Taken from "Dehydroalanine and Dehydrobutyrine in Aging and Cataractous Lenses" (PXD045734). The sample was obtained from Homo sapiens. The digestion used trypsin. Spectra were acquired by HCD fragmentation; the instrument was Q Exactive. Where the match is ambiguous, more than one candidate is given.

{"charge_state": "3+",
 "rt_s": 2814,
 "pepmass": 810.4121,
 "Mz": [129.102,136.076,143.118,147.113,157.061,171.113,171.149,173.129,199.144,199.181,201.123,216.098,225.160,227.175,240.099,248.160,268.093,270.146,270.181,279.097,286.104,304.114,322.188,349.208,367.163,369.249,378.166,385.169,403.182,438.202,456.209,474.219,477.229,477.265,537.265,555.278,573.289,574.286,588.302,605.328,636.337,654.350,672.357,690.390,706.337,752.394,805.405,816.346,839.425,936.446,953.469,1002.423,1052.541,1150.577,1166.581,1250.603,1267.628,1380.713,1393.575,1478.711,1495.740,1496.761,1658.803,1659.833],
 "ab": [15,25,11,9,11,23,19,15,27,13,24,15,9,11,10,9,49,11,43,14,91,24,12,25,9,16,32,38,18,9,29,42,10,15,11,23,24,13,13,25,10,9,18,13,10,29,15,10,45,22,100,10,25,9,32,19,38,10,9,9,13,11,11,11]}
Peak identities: 147.113: y1 +K; 248.160: y2 +T; 349.208: y3 +T; 477.265: y4 +Q; 605.328: y5 +Q; 752.394: y6 +F; 839.425: y7 +S; 953.469: y8 +N; 1052.541: y9 +V; 1166.581: y10 +N; 1267.628: y11 +T; 1380.713: y12 +I; 1495.740: y13 +D; 1658.803: y14 +Y; 304.114: b3 +DST; 403.182: b4 +V; 474.219: b5 +A; 573.289: b6 +V; 672.357: b7 +V; 129.102: y1-H2O; 588.302: y5-NH3; 936.446: y8-NH3; 1250.603: y11-NH3; 1478.711: y13-NH3; 286.104: b3-H2O; 385.169: b4-H2O; 456.209: b5-H2O; 555.278: b6-H2O; 654.350: b7-H2O; 1659.833: b16-H2O; 143.118: internal-VA-CO; 171.113: internal-VA; 171.149: internal-VV-CO; 173.129: internal-TV-CO; 199.144: internal-VV; 201.123: internal-TV; 216.098: internal-TN; 270.181: internal-VAV; 279.097: internal-YD; 369.249: internal-VAVV; 378.166: internal-VYD; 136.076: Y immonium
Potential peptides:
#1 DSTVAVVVYDITNVNSFQQTTK - 0.99
Mods: none
Formula: C106H169N27O38
Theoretical neutral mass: 2428.2122 Da
Error: +0.9 ppm
Explained intensity: 79%
Backbone bonds with an ion: 19 of 21
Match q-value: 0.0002
Taxon: Homo sapiens
Residues the ladder does not order: D1-T3